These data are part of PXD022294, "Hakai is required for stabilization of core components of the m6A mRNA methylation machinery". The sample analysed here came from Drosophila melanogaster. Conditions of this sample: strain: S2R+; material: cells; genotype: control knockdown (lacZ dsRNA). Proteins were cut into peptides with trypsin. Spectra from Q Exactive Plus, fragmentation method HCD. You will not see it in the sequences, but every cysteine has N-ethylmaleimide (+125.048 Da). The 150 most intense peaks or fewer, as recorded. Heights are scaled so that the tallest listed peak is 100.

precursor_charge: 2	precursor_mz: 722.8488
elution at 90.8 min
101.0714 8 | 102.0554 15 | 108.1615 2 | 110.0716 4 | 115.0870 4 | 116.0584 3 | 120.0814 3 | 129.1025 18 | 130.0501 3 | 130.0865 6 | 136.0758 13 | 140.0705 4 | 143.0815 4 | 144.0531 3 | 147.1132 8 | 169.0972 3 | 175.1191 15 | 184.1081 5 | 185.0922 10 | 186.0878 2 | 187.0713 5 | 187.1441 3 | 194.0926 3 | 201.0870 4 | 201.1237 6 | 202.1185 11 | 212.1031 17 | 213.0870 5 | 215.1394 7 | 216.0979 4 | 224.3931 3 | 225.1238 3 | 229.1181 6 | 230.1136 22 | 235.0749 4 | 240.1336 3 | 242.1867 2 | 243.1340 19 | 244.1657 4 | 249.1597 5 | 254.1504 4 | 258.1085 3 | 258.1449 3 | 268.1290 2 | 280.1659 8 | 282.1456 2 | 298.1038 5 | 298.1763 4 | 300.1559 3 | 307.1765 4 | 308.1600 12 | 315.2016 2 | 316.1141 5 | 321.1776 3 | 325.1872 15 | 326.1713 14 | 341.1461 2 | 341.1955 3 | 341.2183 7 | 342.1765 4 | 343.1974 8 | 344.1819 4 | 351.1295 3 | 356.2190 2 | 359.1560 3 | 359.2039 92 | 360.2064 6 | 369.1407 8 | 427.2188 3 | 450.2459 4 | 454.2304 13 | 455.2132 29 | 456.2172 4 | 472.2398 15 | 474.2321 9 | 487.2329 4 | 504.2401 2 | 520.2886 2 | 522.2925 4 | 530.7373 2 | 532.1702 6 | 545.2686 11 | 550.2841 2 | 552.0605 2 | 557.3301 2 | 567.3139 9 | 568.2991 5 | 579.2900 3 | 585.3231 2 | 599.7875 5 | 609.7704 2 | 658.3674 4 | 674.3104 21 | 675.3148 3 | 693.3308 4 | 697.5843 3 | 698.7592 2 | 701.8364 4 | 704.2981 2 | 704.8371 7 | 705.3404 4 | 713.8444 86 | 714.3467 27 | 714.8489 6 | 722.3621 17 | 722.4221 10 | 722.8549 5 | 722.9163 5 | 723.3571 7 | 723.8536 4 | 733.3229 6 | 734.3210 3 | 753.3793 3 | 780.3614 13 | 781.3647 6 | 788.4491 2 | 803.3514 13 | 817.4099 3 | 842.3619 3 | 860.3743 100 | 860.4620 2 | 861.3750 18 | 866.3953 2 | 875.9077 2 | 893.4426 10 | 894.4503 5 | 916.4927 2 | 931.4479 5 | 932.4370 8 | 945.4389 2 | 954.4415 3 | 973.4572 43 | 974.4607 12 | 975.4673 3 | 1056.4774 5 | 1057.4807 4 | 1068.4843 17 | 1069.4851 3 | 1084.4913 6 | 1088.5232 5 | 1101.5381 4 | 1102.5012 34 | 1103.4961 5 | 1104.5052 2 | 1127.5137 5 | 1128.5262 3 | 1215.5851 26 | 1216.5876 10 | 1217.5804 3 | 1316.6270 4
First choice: QTLELGEEADPSR
How sure: 0.99
Calculated mass: 1443.6842 Da; Precursor error: -0.8 ppm; Cleavages seen: 11 of 12; Observed mass: 1443.683 Da
Fragment matches:
- 101.0714: a1
- 102.0554: imm. E
- 175.1191: y1
- 185.0922: PS internal
- 187.0713: GE internal
- 187.1441: TL-CO internal
- 201.0870: EA internal
- 202.1185: a2
- 212.1031: b2-H2O
- 213.0870: b2-NH3
- 215.1394: TL internal
- 225.1238: LE-H2O internal
- 230.1136: b2
- 243.1340: LE internal
- 282.1456: ELG-H2O internal
- 298.1038: GEE-H2O internal
- 300.1559: ELG internal
- 315.2016: a3
- 316.1141: GEE internal
- 325.1872: b3-H2O
- 326.1713: b3-NH3
- 341.1955: y3-H2O
- 342.1765: y3-NH3
- 343.1974: b3
- 344.1819: TLE internal
- 356.2190: LEL internal
- 359.2039: y3
- 360.2064: y3+i
- 454.2304: b4-H2O
- 455.2132: b4-NH3
- 456.2172: y4-H2O
- 472.2398: b4
- 474.2321: y4
- 487.2329: y9²⁺
- 545.2686: y5
- 557.3301: a5
- 567.3139: b5-H2O
- 568.2991: b5-NH3
- 585.3231: b5
- 599.7875: y11-NH3²⁺
- 674.3104: y6
- 675.3148: y6+i
- 713.8444: prec-H2O²⁺
- 714.3467: prec-H2O²⁺+i
- 714.8489: prec-H2O²⁺+2i
- 753.3793: b7-H2O
- 803.3514: y7
- 842.3619: y8-H2O
- 860.3743: y8
- 861.3750: y8+i
- 954.4415: b9-NH3
- 973.4572: y9
- 974.4607: y9+i
- 975.4673: y9+2i
- 1068.4843: b10-H2O
- 1069.4851: b10-H2O+i
- 1084.4913: y10-H2O
- 1102.5012: y10
- 1103.4961: y10+i
- 1104.5052: y10+2i
- 1215.5851: y11
- 1216.5876: y11+i
- 1217.5804: y11+2i
- 1316.6270: y12